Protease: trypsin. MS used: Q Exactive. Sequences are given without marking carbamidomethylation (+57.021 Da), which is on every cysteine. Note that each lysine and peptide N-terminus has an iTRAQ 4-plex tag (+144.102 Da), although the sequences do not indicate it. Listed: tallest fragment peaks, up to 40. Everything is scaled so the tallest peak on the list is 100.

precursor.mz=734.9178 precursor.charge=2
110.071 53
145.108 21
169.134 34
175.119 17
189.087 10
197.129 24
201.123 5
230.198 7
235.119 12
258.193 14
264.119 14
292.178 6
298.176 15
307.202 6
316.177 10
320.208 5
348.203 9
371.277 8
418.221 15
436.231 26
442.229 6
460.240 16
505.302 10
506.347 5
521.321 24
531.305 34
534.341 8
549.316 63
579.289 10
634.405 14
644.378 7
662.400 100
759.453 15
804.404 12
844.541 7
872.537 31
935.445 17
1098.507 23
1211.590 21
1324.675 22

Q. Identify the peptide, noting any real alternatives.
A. FGSLLPIHPVTSG (confidence 99%)

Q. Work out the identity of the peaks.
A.
264.119,y3
460.240,y5
292.178,b1
436.231,b3
549.316,b4
662.400,b5
759.453,b6
872.537,b7
505.302,b8++
442.229,y5-H2O
579.289,y6-H2O
418.221,b3-H2O
531.305,b4-H2O
521.321,a4
634.405,a5
844.541,a7
169.134,int(PV-CO)
189.087,int(TS)
197.129,int(PV)
201.123,int(SL)
235.119,int(HP)
298.176,int(PVT)
348.203,int(PIH)
110.071,imm. H
145.108,tag ion

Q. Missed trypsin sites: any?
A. None were missed.

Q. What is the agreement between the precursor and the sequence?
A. The m/z should be 734.9177 in theory, so the error is +0.2 ppm.